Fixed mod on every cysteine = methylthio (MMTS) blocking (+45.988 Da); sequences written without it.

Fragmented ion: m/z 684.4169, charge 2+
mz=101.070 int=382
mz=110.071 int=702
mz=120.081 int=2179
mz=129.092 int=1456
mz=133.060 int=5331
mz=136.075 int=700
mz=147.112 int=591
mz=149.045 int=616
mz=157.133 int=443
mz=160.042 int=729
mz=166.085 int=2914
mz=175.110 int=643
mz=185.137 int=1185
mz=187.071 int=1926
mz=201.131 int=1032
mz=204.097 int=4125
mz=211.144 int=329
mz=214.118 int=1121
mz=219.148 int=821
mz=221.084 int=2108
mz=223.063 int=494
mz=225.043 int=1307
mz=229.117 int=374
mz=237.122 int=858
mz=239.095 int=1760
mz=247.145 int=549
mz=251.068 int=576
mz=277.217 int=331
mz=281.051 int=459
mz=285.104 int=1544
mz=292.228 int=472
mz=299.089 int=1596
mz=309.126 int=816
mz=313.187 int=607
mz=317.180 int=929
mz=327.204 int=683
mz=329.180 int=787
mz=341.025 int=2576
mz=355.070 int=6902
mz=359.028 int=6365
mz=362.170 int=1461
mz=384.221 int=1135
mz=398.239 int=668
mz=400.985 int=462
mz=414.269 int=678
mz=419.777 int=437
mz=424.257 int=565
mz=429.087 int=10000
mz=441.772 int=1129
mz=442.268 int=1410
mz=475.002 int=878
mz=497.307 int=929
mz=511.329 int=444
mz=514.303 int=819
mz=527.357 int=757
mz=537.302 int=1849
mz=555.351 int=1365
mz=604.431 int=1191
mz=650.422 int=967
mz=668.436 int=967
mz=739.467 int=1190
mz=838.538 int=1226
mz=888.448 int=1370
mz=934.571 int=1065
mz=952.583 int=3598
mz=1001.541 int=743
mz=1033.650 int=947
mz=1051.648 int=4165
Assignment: LGTGLLLAVNVLAN (prob. 99%)
Mods: none
Theoretical neutral mass: 1366.8184 Da
Intensity explained: 34%
Cleavages seen: 10 of 13
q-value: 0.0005
Protein: GLOBIN domain-containing protein (HPBE_LOCUS14590, A0A183G0G6)
Location: 85-98
Observed mass: 1366.819 Da
Specificity: one end was not made by the enzyme
Explained peaks: 133.060 is y1, 1051.648 is b11, 204.097 is y2, 952.583 is b10, 187.071 is y2-NH3, 442.268 is b5, 555.351 is b6, 838.538 is b9, 739.467 is b8, 384.221 is int. AVNV, 934.571 is b10-H2O, 650.422 is b7-H2O, 668.436 is b7, 1033.650 is b11-H2O, 317.180 is y3, 329.180 is b4, 527.357 is a6, 327.204 is int. NVL, 414.269 is a5, 398.239 is y4-H2O, 313.187 is int. VNV, 424.257 is b5-H2O

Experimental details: Biological source: Heligmosomoides polygyrus bakeri. The sample: material: excretory-secretory products; time: L4 stage (6 days post infection). Proteolysis was carried out with trypsin. The experiment used LTQ Orbitrap Elite as its mass spectrometer.